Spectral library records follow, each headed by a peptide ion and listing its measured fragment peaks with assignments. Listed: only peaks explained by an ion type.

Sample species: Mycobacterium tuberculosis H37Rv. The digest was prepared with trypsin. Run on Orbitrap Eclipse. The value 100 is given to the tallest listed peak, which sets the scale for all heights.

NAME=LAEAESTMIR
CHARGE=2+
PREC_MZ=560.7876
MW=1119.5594
m/z: 157.133 relInt: 77 id: a2
m/z: 175.119 relInt: 87 id: y1
m/z: 185.128 relInt: 55 id: b2
m/z: 314.172 relInt: 32 id: b3
m/z: 520.296 relInt: 21 id: y4
m/z: 607.323 relInt: 56 id: y5
m/z: 736.365 relInt: 55 id: y6
m/z: 807.402 relInt: 79 id: y7
m/z: 936.439 relInt: 100 id: y8
m/z: 1007.474 relInt: 82 id: y9
Estimated confidence: high

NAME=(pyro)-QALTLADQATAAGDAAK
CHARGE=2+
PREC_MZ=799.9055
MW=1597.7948
m/z: 129.102 relInt: 18 id: y1-H2O
m/z: 147.113 relInt: 13 id: y1
m/z: 201.124 relInt: 10 id: y2-NH3
m/z: 244.092 relInt: 12 id: int AGD
m/z: 289.186 relInt: 16 id: y3
m/z: 296.160 relInt: 12 id: b3
m/z: 315.130 relInt: 10 id: int ADQ
m/z: 379.199 relInt: 100 id: b4-H2O
m/z: 397.210 relInt: 48 id: b4
m/z: 461.237 relInt: 19 id: y5
m/z: 492.284 relInt: 29 id: b5-H2O
m/z: 510.294 relInt: 9 id: b5
m/z: 532.276 relInt: 21 id: y6
m/z: 603.313 relInt: 16 id: y7
m/z: 704.360 relInt: 11 id: y8
m/z: 757.384 relInt: 10 id: y9-H2O
m/z: 775.397 relInt: 17 id: y9
m/z: 886.438 relInt: 12 id: y10-NH3
m/z: 903.451 relInt: 14 id: y10
m/z: 1018.486 relInt: 27 id: y11
m/z: 1089.516 relInt: 37 id: y12
Estimated confidence: high

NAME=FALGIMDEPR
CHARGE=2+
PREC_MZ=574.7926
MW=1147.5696
m/z: 120.081 relInt: 100 id: F immonium
m/z: 158.092 relInt: 14 id: y1-NH3
m/z: 175.119 relInt: 52 id: y1
m/z: 191.118 relInt: 48 id: a2
m/z: 219.114 relInt: 33 id: b2
m/z: 255.146 relInt: 20 id: y2-NH3
m/z: 272.173 relInt: 53 id: y2
m/z: 389.222 relInt: 13 id: b4
m/z: 401.218 relInt: 19 id: y3
m/z: 516.237 relInt: 14 id: y4
m/z: 647.289 relInt: 48 id: y5
m/z: 760.371 relInt: 22 id: y6
m/z: 817.395 relInt: 89 id: y7
m/z: 930.474 relInt: 43 id: y8
m/z: 1001.517 relInt: 17 id: y9
Estimated confidence: high

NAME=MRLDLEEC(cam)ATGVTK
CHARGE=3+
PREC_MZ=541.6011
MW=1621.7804
m/z: 129.102 relInt: 60 id: y1-H2O
m/z: 130.086 relInt: 19 id: y1-NH3
m/z: 147.113 relInt: 34 id: y1
m/z: 201.124 relInt: 25 id: b3++
m/z: 248.160 relInt: 28 id: y2
m/z: 404.247 relInt: 17 id: y4
m/z: 505.300 relInt: 42 id: y5
m/z: 516.261 relInt: 100 id: b4
m/z: 576.335 relInt: 37 id: y6
m/z: 629.346 relInt: 50 id: b5
m/z: 719.349 relInt: 16 id: y7-NH3
m/z: 736.369 relInt: 32 id: y7
m/z: 758.392 relInt: 63 id: b6
m/z: 887.421 relInt: 23 id: b7
Estimated confidence: high